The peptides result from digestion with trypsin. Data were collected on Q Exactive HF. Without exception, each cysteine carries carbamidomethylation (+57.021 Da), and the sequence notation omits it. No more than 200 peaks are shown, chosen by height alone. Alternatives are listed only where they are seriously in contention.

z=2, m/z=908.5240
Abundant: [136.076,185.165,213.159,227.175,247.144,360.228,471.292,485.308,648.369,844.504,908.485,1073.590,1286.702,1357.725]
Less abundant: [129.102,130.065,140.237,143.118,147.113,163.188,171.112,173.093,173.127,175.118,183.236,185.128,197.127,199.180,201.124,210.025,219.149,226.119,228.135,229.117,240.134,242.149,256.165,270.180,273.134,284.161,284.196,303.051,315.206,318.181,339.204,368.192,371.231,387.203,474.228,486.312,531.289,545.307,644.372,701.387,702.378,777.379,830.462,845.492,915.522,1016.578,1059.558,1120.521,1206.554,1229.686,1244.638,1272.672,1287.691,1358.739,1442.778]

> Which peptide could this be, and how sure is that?
IVFVAGGVGTAPVYPQLK 99%

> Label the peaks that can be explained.
129.102 is y1-18; 136.076 is immonium Y; 143.118 is VA-28 internal; 147.113 is y1; 171.112 is VA internal; 173.093 is TA internal; 185.165 is a2; 197.127 is PV internal; 213.159 is b2; 219.149 is VF-28 internal; 226.119 is PQ internal; 228.135 is VAG internal; 242.149 is QL internal; 247.144 is VF internal; 318.181 is FVA internal; 339.204 is PQL internal; 360.228 is b3; 371.231 is y3-17; 485.308 is y4; 486.312 is y4 isotope; 644.372 is b7; 648.369 is y5; 844.504 is y7; 915.522 is y8; 1016.578 is y9; 1073.590 is y10; 1229.686 is y12; 1286.702 is y13; 1357.725 is y14; 1358.739 is y14 isotope

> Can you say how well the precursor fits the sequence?
The calculated m/z comes out at 908.5220, for an error of +2.2 ppm.

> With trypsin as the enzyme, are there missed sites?
No.